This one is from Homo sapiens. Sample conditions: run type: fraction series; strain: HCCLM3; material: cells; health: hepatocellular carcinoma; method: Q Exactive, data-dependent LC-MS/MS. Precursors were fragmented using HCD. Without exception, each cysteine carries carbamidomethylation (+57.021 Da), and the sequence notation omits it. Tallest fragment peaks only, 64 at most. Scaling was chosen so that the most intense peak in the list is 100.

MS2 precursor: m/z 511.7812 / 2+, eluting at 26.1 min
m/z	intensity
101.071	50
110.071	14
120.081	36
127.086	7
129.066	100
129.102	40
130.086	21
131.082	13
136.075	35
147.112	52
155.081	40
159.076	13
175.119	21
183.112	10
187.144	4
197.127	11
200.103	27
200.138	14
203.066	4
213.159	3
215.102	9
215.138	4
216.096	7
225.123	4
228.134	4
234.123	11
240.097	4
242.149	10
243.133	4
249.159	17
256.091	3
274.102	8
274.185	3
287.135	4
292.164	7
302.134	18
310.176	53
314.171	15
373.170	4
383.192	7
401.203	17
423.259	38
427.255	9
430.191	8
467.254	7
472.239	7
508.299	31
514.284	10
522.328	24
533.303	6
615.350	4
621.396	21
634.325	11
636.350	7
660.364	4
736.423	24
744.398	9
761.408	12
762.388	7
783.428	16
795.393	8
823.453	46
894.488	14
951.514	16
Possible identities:
#1 AGASDVVLYK, 0.99
Modifications: none | Chemical formula: C46H75N11O15 | Theoretical neutral mass: 1021.5444 Da | Mass error: +3.4 ppm | Protein match: Phenylalanine--tRNA ligase beta subunit (FARSB, Q9NSD9) | Residues: 55-64 | Protein's organism: Homo sapiens | Observed mass: 1021.548 Da | Order not fixed by the main ion series: none
Fragment annotation:
129.066  b2
310.176  y2
147.112  y1
101.071  a2
823.453  y7
129.102  y1-H2O
423.259  y3
136.075  immonium Y
200.103  b3
736.423  y6
522.328  y4
130.086  y1-NH3
621.396  y5
302.134  SDV internal
401.203  SDVV internal
951.514  y9
314.171  DVV internal
894.488  y8
159.076  AS internal
131.082  AS-CO internal
215.102  DV internal
427.255  DVVL internal
274.102  ASD internal
467.254  y9-H2O 2+
216.096  GAS internal
292.164  y2-H2O
373.170  ASDV internal
287.135  b4
203.066  SD internal
213.159  VL internal
256.091  ASD-H2O internal